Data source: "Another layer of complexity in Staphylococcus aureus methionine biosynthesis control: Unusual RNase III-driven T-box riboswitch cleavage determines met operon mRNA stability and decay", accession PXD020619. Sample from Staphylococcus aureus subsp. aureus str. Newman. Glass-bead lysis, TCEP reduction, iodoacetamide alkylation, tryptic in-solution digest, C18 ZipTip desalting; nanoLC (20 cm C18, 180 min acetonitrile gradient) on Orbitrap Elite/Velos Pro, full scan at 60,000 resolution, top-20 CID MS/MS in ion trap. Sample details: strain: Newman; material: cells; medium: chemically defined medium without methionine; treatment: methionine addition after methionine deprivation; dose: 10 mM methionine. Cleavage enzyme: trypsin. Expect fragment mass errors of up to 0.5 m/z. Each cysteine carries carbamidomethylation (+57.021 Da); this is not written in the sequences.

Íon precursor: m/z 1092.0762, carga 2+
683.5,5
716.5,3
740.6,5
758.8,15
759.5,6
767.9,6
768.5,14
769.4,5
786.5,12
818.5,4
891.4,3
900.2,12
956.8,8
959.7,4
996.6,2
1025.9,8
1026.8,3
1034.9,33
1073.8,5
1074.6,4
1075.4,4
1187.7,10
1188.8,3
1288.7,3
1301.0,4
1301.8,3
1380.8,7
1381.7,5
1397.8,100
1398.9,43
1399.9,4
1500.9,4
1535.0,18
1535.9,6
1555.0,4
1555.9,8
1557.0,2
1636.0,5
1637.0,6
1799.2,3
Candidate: DGVIYTHPINNYILNGITR(+10)
Estimated confidence: 0.99
Mods: a heavy SILAC label on R19; Molecular formula: C92[13C]6H153N23[15N]4O29; Calculated mass: 2182.1410 Da; Mass error: -1.5 ppm; Share of listed intensity explained: 79%; Cleavages seen: 11 of 18; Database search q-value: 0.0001; Source protein: D-alanine aminotransferase (dat, P63511); Species: Staphylococcus aureus; Order not shown by the fragments: G2-V3, Y12-I13, L14-R19
What each peak is:
683.5,5 y6
716.5,3 unknown
740.6,5 unknown
758.8,15 unknown
759.5,6 unknown
767.9,6 unknown
768.5,14 b7-H2O
769.4,5 unknown
786.5,12 b7
818.5,4 y14 2+
891.4,3 unknown
900.2,12 y15 2+
956.8,8 y16 2+
959.7,4 y8
996.6,2 b9
1025.9,8 y18-H2O 2+
1026.8,3 unknown
1034.9,33 y18 2+
1073.8,5 y9
1074.6,4 unknown
1075.4,4 unknown
1187.7,10 y10
1188.8,3 y10 M+1
1288.7,3 unknown
1301.0,4 y11
1301.8,3 y11 M+1
1380.8,7 y12-NH3
1381.7,5 y12-NH3 M+1
1397.8,100 y12
1398.9,43 y12 M+1
1399.9,4 unknown
1500.9,4 b13
1535.0,18 y13
1535.9,6 y13 M+1
1555.0,4 unknown
1555.9,8 unknown
1557.0,2 unknown
1636.0,5 y14
1637.0,6 unknown
1799.2,3 unknown